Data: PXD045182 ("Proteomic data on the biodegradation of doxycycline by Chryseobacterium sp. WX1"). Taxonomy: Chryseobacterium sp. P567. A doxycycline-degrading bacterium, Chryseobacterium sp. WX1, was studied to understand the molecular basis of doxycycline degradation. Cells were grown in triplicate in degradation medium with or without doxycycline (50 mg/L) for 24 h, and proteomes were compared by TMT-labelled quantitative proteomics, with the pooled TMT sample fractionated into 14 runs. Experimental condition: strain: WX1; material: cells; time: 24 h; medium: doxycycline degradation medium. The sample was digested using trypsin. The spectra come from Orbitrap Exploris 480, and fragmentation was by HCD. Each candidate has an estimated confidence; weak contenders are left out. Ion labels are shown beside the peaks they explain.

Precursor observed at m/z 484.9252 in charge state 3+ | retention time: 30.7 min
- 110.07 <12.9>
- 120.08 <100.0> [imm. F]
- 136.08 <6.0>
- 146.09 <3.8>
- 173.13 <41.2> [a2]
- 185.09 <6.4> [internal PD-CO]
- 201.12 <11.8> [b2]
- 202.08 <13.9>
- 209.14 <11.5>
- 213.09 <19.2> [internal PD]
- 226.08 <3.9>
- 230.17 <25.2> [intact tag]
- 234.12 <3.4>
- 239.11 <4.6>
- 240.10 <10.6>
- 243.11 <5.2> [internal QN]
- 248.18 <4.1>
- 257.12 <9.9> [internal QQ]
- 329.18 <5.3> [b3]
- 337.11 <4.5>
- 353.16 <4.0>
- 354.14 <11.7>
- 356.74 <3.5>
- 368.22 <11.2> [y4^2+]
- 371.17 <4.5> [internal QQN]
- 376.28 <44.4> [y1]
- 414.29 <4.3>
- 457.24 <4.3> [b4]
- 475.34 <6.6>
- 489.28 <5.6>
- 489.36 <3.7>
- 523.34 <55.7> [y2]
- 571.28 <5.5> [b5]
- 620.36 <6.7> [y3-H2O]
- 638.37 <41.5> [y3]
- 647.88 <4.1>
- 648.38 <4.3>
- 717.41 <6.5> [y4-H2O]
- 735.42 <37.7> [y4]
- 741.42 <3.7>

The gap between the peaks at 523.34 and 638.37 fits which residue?
The spacing of 115.03 matches aspartate (D), whose residue mass is 115.03.

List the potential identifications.
SLQQNFPDFK(tmt) (firm)

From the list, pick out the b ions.
b2, b3, b4 and b5.

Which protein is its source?
Uroporphyrinogen-III synthase (EG352_16210, A0A1Z3W6X5, Chryseobacterium indologenes), residues 188 to 197 (other genes whose proteins hold it: 5).

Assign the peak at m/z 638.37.
Ion y3 is the peak at m/z 638.37: the last 3 residues (DFK), charge 1+.

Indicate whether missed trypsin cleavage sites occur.
None were missed.